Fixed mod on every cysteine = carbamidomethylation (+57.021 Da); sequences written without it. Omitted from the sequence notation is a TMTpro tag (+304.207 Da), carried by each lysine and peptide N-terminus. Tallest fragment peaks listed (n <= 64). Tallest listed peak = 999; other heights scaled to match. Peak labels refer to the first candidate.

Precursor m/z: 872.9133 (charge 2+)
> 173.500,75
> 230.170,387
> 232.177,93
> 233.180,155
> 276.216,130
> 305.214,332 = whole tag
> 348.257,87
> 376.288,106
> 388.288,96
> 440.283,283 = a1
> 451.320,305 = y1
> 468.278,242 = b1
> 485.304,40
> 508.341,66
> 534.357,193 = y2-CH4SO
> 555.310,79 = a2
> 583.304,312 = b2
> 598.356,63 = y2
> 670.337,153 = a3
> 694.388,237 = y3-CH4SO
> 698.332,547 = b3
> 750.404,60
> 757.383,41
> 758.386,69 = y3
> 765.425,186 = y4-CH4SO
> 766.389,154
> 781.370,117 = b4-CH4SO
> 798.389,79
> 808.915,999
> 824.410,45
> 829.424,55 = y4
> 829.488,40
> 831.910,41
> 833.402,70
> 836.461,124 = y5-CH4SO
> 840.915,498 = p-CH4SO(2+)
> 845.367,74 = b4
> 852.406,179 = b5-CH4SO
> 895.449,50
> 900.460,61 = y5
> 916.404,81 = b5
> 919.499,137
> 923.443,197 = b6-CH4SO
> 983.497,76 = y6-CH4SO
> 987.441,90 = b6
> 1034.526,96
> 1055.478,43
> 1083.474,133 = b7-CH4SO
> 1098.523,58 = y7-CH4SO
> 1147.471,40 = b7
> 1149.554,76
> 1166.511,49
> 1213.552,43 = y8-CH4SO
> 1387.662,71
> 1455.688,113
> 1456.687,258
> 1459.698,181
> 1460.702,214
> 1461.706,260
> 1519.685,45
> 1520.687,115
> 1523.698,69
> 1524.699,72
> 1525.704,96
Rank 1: YDDM[+15.9949]AACM[+15.9949]K
How sure: 99%
Modifications: oxidation on M4 and oxidation on M8; Calculated mass: 1743.8127 Da; Intensity explained: 51%; Bond coverage: 8 of 8; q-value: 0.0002; Protein match: 14-3-3 protein zeta/delta (Ywhaz, P63102); Position in protein: 19-27; Taxon: Rattus norvegicus; Residues the ladder does not order: none

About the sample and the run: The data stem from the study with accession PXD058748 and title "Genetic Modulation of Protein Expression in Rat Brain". The biological source of the sample is Rattus norvegicus. The digestion used trypsin. Note that the data were acquired on Orbitrap Fusion with HCD fragmentation.